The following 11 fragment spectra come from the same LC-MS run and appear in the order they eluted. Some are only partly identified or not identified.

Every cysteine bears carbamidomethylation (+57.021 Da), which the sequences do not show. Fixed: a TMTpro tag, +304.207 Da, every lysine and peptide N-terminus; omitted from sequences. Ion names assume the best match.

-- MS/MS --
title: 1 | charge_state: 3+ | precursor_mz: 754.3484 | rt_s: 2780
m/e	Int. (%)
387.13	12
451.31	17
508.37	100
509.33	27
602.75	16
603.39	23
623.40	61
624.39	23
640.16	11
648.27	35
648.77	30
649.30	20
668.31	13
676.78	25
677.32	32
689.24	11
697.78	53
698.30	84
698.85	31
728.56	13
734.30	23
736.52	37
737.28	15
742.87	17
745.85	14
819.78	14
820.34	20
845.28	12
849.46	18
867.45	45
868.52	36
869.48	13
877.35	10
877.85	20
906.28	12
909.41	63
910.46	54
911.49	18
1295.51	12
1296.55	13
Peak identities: 451.31 = y1 +K; 508.37 = y2 +G; 623.40 = y3 +N[+0.9840]; 867.45 = y5 +DE; 676.78 = y9 2+; 909.41 = b5; 1295.51 = b8 +PCE; 648.27 = b8 2+; 698.30 = b9 2+ +V; 820.34 = b11 2+ +DE; 877.35 = b12 2+ +N[+0.9840]; 906.28 = b13 2+ +G; 849.46 = y5-H2O; 668.31 = y9-NH3 2+ or y9-H2O 2+; 734.30 = y10 2+ or y4-H2O; 509.33 = y2 isotope; 624.39 = y3 isotope
Match: CTDNNPCEVDEN[+0.9840]GK (99%)

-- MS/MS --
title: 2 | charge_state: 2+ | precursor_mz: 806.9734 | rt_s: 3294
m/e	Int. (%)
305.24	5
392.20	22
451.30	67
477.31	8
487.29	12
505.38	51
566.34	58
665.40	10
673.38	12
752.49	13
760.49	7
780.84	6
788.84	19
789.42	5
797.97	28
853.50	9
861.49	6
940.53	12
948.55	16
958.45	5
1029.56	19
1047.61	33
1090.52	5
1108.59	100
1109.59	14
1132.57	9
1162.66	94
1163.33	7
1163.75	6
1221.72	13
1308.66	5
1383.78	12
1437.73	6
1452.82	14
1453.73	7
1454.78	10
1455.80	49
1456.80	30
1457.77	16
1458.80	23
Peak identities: 451.30 = y1 +K; 566.34 = y2 +N[+0.9840]; 665.40 = y3 +V; 752.49 = y4 +S; 853.50 = y5 +T; 940.53 = y6 +S; 1108.59 = y8 +PA; 1221.72 = y9 +L; 392.20 = b1 +S; 505.38 = b2 +L; 673.38 = b4 +PA; 760.49 = b5 +S; 861.49 = b6 +T; 948.55 = b7 +S; 1047.61 = b8 +V; 1162.66 = b9 +N[+0.9840]; 1090.52 = y8-H2O; 487.29 = b2-H2O; 1029.56 = b8-H2O; 477.31 = a2; 797.97 = p-H2O 2+; 1109.59 = y8 isotope
Match: SLPASTSVN[+0.9840]K (99%)

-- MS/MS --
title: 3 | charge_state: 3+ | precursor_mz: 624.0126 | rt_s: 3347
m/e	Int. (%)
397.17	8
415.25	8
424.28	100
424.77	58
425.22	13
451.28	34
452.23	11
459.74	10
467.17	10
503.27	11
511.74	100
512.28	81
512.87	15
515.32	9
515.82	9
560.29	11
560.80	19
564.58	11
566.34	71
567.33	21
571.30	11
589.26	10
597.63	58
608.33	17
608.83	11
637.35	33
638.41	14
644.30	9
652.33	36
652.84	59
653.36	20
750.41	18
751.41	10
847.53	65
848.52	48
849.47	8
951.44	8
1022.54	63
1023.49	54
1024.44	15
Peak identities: 451.28 = y1 +K; 566.34 = y2 +D; 637.35 = y3 +A; 847.53 = y5 +PL; 424.28 = y5 2+; 459.74 = y6 2+ +A; 951.44 = b7; 1022.54 = b8 +A; 511.74 = b8 2+; 652.84 = b11 2+ +PLA; 560.29 = y8 2+ or b9 2+; 750.41 = b5 or y4; 452.23 = y1 isotope; 567.33 = y2 isotope; 638.41 = y3 isotope
Match: GSDSVSNAPLADK picked at isotope +1 (99%)

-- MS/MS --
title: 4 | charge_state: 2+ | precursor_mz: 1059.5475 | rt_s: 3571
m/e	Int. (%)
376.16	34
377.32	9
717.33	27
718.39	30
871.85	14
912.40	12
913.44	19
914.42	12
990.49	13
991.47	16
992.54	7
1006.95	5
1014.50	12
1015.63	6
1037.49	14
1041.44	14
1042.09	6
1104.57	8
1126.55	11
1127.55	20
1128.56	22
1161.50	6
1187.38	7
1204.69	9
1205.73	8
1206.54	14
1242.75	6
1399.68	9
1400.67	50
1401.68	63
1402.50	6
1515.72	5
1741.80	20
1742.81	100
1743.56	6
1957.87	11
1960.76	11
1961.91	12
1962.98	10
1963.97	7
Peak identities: 913.44 = y8; 1014.50 = y9 +T; 1127.55 = y10 +L; 1242.75 = y11 +D; 1400.67 = y13 +GT; 1515.72 = y14 +D; 1741.80 = y16 +PE; 871.85 = y16 2+; 376.16 = b1 +A; 717.33 = b4 +PED; 990.49 = b7 +GTD; 1204.69 = b9 +LT; 1401.68 = a11; 377.32 = b1 isotope; 914.42 = y8 isotope; 1015.63 = y9 isotope; 1205.73 = b9 isotope
Match: APEDGTDLTPQAEQ[+0.9840]ALR picked at isotope +1 (40%); APEDGTDLTPQ[+0.9840]AEQALR picked at isotope +1 (30%); anything else (30%)

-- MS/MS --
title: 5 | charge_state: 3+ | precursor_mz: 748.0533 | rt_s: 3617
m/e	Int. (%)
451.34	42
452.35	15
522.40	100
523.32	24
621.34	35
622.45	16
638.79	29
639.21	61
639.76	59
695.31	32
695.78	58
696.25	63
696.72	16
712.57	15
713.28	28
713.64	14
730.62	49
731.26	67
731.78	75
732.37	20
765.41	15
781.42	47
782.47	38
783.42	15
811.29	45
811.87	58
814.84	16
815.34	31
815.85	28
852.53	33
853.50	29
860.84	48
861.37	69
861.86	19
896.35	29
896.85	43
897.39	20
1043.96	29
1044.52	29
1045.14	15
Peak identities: 451.34 = y1 +K; 522.40 = y2 +A; 621.34 = y3 +V; 781.42 = y4 +C; 852.53 = y5 +A; 639.21 = b9 2+; 695.78 = b10 2+ +L; 731.26 = b11 2+ +A; 811.29 = b12 2+ +C; 860.84 = b13 2+ +V; 896.35 = b14 2+ +A; 452.35 = y1 isotope; 523.32 = y2 isotope; 622.45 = y3 isotope
Match: GLTHCCAGDLACVAK picked at isotope +1 (99%)

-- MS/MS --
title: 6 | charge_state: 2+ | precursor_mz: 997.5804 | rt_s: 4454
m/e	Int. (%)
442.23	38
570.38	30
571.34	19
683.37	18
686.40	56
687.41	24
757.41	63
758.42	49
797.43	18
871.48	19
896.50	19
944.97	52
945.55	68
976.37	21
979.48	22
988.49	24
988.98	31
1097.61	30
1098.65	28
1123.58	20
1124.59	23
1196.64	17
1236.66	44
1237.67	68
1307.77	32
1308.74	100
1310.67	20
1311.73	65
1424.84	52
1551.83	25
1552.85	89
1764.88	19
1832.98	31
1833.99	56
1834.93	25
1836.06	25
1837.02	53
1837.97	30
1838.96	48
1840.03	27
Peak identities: 686.40 = y6; 757.41 = y7 +A; 1097.61 = y10 +NLI; 1196.64 = y11 +V; 1310.67 = y12 +N; 1551.83 = y14 +QL; 442.23 = b1 +H; 570.38 = b2 +Q; 683.37 = b3 +L; 797.43 = b4 +N; 896.50 = b5 +V; 1123.58 = b7 +NL; 1236.66 = b8 +I; 1307.77 = b9 +A; 988.98 = p-NH3 2+; 687.41 = y6 isotope
Match: HQLNVNLIAPAELTR picked at isotope +1 (99%)

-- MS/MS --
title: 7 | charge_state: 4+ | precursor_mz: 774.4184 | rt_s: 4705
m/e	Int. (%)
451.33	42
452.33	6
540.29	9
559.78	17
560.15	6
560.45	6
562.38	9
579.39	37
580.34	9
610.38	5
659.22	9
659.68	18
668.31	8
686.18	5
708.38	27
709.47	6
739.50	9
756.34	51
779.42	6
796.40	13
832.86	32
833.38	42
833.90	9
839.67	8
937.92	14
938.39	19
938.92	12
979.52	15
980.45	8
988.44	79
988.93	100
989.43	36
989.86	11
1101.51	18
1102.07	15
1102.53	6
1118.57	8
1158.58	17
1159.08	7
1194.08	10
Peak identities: 451.33 = y1 +K; 579.39 = y2 +Q; 708.38 = y3 +E; 1118.57 = y7; 559.78 = y7 2+; 610.38 = y8 2+ +T; 1159.08 = y18 2+; 833.38 = b12 2+; 988.93 = b15 2+ +PLT; 1194.08 = b19 2+; 562.38 = y2-NH3; 979.52 = b15-H2O 2+; 937.92 = b14 2+ or y14-H2O 2+; 1101.51 = b17 2+ or y7-NH3; 452.33 = y1 isotope; 580.34 = y2 isotope; 709.47 = y3 isotope
Match: WDGDLGRPTAYQPLTPEIAEQK picked at isotope +1 (90%)

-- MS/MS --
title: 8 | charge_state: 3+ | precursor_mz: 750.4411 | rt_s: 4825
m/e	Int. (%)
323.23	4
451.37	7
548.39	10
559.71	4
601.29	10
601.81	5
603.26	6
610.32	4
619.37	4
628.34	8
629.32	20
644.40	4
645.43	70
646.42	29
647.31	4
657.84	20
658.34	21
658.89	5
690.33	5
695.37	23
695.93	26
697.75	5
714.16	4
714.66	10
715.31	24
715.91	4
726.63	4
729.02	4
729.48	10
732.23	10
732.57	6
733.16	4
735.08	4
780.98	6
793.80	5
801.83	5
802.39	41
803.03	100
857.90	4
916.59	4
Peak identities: 451.37 = y1 +K; 548.39 = y2 +P; 645.43 = y3 +P; 916.59 = y6 +GIT; 610.32 = b9 2+; 695.37 = b11 2+ +LG; 802.39 = b13 2+ +IT; 729.48 = y4-NH3; 644.40 = b3-NH3; 657.84 = b10-H2O 2+; 601.29 = y9 2+ or b9-H2O 2+; 646.42 = y3 isotope
Match: EQVDATVATLGITPPK picked at isotope +1 (90%)

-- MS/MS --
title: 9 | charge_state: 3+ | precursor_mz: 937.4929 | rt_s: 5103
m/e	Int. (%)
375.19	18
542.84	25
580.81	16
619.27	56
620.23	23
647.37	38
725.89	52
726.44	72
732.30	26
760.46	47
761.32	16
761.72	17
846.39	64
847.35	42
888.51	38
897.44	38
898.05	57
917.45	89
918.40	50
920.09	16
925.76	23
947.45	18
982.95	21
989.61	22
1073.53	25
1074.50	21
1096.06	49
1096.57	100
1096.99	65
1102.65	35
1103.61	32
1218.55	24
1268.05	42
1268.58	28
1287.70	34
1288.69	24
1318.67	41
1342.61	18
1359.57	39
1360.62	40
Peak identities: 375.19 = y3 +VTR; 619.27 = y5 +DE; 732.30 = y6 +I; 846.39 = y7 +N; 917.45 = y8 +A; 1073.53 = y10 +GV; 1360.62 = y13 +GDN[+0.9840]; 647.37 = b3 +QTI; 760.46 = b4 +I; 888.51 = b6 +GA; 989.61 = b7 +T; 1102.65 = b8 +L; 1287.70 = b10 +GQ; 898.05 = b15 2+; 947.45 = b16 2+ +V; 982.95 = b17 2+ +A; 1096.57 = b19 2+ +NI; 1218.55 = b21 2+ +DE; 1268.05 = b22 2+ +V; 1318.67 = b23 2+ +T; 1342.61 = y13-H2O; 620.23 = y5 isotope; 761.32 = b4 isotope; 847.35 = y7 isotope; 918.40 = y8 isotope; 1074.50 = y10 isotope; 1288.69 = b10 isotope
Match: QTIIGATLGQYGDN[+0.9840]GVANIDEVTR (55%); QTIIGATLGQYGDNGVANIDEVTR picked at isotope +1 (25%); QTIIGATLGQ[+0.9840]YGDNGVANIDEVTR (5%)
Deamidation and a 13C precursor both add about 1 Da.

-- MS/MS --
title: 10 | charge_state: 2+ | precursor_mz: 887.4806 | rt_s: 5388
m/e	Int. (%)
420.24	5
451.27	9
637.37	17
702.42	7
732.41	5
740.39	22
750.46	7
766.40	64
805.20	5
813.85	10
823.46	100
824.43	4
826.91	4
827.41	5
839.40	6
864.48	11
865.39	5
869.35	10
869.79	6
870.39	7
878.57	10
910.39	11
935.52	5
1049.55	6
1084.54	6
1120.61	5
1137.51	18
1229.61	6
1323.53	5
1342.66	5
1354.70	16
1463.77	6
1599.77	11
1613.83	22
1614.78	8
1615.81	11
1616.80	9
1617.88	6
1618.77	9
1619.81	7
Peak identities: 420.24 = b1 +D; 839.40 = b5
Match: DGSFQYLLIAADR picked at isotope +1 (25%); DPRDFAMWK (15%); anything else (60%)
More than one peptide fits the precursor and some of the fragments.

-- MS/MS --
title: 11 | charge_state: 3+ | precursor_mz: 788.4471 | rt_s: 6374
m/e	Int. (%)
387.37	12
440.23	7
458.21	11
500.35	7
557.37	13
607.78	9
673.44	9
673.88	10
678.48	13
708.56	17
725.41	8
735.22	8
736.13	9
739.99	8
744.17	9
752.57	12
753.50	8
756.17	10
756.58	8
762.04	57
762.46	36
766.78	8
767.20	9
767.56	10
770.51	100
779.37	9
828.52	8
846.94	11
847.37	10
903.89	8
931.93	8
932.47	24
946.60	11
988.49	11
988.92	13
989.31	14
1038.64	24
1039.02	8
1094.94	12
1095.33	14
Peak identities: 387.37 = y3 +VLR; 557.37 = y5 +GI; 946.60 = y8 +EM[+15.9949]L; 767.20 = y14 2+; 673.88 = b10 2+; 846.94 = b13 2+ +AEM[+15.9949]; 903.89 = b14 2+ +L; 932.47 = b15 2+ +G; 988.92 = b16 2+ +I; 1094.94 = b18 2+ +VL
Match: VLVVDDDTALAEM[+15.9949]LGIVLR picked at isotope +1 (90%)

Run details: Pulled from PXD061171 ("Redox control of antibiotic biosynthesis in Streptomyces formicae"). Derived from Streptomyces formicae. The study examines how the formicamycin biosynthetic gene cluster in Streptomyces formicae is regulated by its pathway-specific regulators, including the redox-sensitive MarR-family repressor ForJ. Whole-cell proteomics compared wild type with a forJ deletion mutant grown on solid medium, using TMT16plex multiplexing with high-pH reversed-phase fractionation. Sample conditions: material: whole-cell biomass; medium: SFM agar; time: 5 days growth. Proteins were digested with trypsin. The peptide ions were fragmented by CID; the mass spectrometer was Orbitrap Eclipse. The fragment scans are low resolution (about ±0.5 m/z).